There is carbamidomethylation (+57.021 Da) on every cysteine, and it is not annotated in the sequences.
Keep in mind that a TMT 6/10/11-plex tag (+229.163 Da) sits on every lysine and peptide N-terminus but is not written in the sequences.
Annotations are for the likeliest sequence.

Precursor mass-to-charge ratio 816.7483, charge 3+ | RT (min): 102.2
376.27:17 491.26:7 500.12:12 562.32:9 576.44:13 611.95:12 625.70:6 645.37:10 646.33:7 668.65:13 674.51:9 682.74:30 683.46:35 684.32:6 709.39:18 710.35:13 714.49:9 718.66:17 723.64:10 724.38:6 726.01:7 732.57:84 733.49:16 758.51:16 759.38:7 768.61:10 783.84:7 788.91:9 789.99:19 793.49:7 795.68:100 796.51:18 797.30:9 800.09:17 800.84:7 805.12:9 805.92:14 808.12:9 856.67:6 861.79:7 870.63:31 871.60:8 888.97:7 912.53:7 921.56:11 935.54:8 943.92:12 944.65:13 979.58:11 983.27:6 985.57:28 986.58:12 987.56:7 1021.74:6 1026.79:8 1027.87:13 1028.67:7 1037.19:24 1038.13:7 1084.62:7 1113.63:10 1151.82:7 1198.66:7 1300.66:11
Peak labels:
* 376.27 = y1
* 491.26 = y2
* 562.32 = y3
* 709.39 = y4
* 985.57 = y6
* 1084.62 = y7
* 1198.66 = y8
* 668.65 = y9^2+
* 912.53 = b5
* 1113.63 = b7
* 625.70 = b8^2+
* 682.74 = b9^2+
* 732.57 = b10^2+
* 870.63 = b12^2+
* 943.92 = b13^2+
* 979.58 = b14^2+
* 1037.19 = b15^2+
* 805.12 = b11-H2O^2+
* 986.58 = y6 isotope
ID: LEYNYNSHNVYIM(+15.99)ADK
Certainty: near certain, 99%
Formula: C104[13C]8H168N24[15N]2O33S
Monoisotopic mass: 2447.2197 Da
Precursor error: +1.4 ppm
Explained intensity: 38%
Protein match: Green fluorescent protein (GFP, P42212)
Precursor neutral mass: 2447.223 Da
Residues whose order the peaks leave open: L1-Y5, N6-S7, Y11-I12

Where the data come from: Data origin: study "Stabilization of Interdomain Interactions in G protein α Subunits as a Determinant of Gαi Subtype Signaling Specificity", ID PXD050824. The sample derives from Homo sapiens. Enzyme used for proteolysis: trypsin. Instrument: Orbitrap Fusion (fragmentation by CID). Low-resolution MS/MS; allow 0.5 m/z on fragment masses.